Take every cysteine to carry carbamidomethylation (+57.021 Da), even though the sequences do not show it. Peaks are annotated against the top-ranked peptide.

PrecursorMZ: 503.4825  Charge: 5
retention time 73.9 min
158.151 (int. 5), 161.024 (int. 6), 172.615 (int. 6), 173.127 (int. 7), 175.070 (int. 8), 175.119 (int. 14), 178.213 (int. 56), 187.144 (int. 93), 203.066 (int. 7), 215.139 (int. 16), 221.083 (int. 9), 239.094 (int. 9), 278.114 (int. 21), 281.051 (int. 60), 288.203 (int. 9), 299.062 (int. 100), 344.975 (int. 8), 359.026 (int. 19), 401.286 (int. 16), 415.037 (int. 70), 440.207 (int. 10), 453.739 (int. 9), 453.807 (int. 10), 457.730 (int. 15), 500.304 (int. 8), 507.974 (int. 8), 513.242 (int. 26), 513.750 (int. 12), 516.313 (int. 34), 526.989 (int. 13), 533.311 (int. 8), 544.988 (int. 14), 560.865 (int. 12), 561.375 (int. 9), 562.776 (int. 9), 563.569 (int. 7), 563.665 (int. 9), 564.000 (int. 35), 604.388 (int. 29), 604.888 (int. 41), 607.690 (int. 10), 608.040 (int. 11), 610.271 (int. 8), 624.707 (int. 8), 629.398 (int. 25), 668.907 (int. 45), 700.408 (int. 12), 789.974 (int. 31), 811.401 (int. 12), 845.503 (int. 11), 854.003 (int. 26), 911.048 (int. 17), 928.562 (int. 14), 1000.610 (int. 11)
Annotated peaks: 175.119 is y1, 187.144 is a2, 215.139 is b2, 288.203 is y2, 453.807 is y7²⁺, 526.989 is y12³⁺, 560.865 is y9²⁺, 604.388 is y10²⁺, 604.888 is y10²⁺ M+1, 668.907 is y11²⁺, 789.974 is y12²⁺, 845.503 is y13-NH3²⁺, 854.003 is y13²⁺
Peptide call: TLSDYNIQK[GG]ESTLHLVLRLR 90%
PTMs: a diglycine remnant of ubiquitin on K9; Molecular formula: C110H185N33O34; Monoisotopic mass: 2512.3762 Da; Matched intensity: 32%; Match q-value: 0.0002

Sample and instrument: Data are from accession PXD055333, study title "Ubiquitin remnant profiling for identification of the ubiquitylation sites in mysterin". The biological material was derived from Homo sapiens. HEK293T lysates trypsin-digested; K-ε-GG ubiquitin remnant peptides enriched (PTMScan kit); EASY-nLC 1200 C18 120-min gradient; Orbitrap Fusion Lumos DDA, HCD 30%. Sample details: strain: HEK293T; material: cells; genotype: mysterin ATPase mutant (K2426A/K2775A) overexpression; extract: K-ε-GG ubiquitin remnant peptide enrichment. The protease here was trypsin. MS/MS on Orbitrap Fusion Lumos, fragmentation by HCD.